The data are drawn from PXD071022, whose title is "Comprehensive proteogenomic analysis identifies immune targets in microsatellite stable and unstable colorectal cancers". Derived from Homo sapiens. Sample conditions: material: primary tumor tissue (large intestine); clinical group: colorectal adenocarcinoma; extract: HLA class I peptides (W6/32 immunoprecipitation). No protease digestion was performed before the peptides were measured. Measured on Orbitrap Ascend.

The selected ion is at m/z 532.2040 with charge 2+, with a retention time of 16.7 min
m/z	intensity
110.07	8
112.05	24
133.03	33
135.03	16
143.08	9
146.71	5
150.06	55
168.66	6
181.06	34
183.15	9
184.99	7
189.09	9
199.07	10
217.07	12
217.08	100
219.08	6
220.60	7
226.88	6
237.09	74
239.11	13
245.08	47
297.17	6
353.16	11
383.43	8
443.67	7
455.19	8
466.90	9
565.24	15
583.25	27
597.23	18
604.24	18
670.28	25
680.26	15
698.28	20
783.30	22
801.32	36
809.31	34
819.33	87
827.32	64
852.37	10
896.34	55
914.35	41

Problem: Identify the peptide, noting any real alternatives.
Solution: DESQHTESM (prob. 0.99)

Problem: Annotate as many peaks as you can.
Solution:
y1: 150.06
y2: 237.09
y5: 604.24
y7: 819.33
b2: 245.08
b5: 597.23
b6: 698.28
b7: 827.32
b8: 914.35
y2-H2O: 219.08
y7-H2O: 801.32
b6-H2O: 680.26
b7-H2O: 809.31
b8-H2O: 896.34
a2: 217.08
a6: 670.28
int HT: 239.11
int SQH: 353.16
int HTES: 455.19
imm. H: 110.07

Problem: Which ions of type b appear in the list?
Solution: b2, b5, b6, b7 and b8.